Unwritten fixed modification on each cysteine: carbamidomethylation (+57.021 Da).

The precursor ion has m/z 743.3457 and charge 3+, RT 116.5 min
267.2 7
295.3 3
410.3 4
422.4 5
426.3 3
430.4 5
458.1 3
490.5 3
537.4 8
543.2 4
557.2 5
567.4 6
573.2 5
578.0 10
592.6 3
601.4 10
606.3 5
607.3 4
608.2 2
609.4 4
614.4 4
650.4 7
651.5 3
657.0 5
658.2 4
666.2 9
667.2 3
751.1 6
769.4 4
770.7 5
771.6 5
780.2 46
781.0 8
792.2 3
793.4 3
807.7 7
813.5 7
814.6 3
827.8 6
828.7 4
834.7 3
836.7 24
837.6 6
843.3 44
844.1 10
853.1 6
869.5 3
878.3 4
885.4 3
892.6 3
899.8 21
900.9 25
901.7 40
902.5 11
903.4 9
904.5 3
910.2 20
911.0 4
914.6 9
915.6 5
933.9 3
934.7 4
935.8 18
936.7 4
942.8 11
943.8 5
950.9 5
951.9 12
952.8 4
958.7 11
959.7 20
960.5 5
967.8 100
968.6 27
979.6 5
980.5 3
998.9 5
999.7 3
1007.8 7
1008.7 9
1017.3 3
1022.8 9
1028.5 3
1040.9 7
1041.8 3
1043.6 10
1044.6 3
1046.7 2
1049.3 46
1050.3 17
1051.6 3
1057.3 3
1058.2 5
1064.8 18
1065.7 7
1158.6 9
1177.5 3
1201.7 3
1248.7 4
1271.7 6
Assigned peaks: 422.4 y3, 537.4 y4, 557.2 b4, 601.4 y10(2+), 650.4 y5, 651.5 y5 isotope, 666.2 y11(2+), 769.4 b6, 780.2 y13(2+), 813.5 y6, 814.6 y6 isotope, 836.7 y14(2+), 900.9 y15-H2O(2+), 910.2 y15(2+), 914.6 y7, 915.6 y7 isotope, 958.7 y16-H2O(2+), 967.8 y16(2+), 1043.6 y8, 1044.6 y8 isotope, 1049.3 y17(2+), 1201.7 y10
Leading candidate: MYDM[Oxidation]IVEEGTETYLDFKK (0.45); alternatively MYDM[Oxidation]IVEEGTETYIDFKK (0.45); alternatively M[Oxidation]YDMIVEEGTETYLDFKK (0.10)
Observed mass: 2227.015 Da

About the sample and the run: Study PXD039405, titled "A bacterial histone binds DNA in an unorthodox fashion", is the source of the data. Sample conditions: organism: Bdellovibrio bacteriovorus; material: cells; extract: sucrose gradient top fraction (soluble cytosolic proteins); method: LTQ Orbitrap Velos, CID, 120 min stepped gradient. Digestion was done with trypsin. Precursors were fragmented using CID. Expect fragment mass errors of up to 0.5 m/z.